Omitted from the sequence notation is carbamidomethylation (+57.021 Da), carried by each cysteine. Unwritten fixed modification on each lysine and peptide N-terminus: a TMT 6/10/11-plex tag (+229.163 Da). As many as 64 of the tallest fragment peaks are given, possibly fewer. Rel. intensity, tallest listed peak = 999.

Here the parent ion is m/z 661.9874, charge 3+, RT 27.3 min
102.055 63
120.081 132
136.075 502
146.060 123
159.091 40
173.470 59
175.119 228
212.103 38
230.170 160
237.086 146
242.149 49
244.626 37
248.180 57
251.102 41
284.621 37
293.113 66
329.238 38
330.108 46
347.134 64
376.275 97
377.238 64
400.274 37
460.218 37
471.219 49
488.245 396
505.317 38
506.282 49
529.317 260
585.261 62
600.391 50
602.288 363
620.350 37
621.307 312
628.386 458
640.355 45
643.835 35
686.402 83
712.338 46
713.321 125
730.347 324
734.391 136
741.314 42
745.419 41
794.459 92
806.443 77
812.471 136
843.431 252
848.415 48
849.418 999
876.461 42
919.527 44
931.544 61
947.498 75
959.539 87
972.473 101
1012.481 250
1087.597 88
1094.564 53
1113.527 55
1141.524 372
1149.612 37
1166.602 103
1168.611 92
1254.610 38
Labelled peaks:
y(1) 175.119
y(4) 488.245
y(4)(2+) 244.626
y(5) 602.288
y(6) 730.347
y(7) 843.431
y(8) 972.473
b(1) 377.238
b(2) 506.282
b(3) 621.307
b(4) 734.391
b(5) 849.418
b(6) 1012.481
b(7) 1141.524
b(8) 1254.610
y(4)-NH3 471.219
y(5)-NH3 585.261
y(6)-H2O 712.338
y(6)-NH3 713.321
a(7) 1113.527
int. NP 212.103
int. LQ 242.149
int. YE 293.113
immonium E 102.055
immonium F 120.081
immonium Y 136.075
intact tag 230.170
Interpretation: FEDLDYELQNPTDR
Est. probability: 0.99
Close rivals: none found
Modified residues: only the fixed ones | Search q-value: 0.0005 | Protein: Carbamoyl phosphate synthase arginine-specific large chain, mitochondrial (CTHT_0009410, G0S0B3) | Taxon: Chaetomium thermophilum

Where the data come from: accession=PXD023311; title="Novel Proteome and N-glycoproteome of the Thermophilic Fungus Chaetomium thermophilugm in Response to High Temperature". The sample derives from Thermochaetoides thermophila. Experimental condition: strain: CGMCC 3.17990; material: mycelium; medium: CCM medium; time: 3 days growth; temperature: 30, 50 and 55 °C mixed in one TMT set; fraction: 2. Digested with trypsin. Spectra were acquired by HCD fragmentation; the instrument was Q Exactive Plus.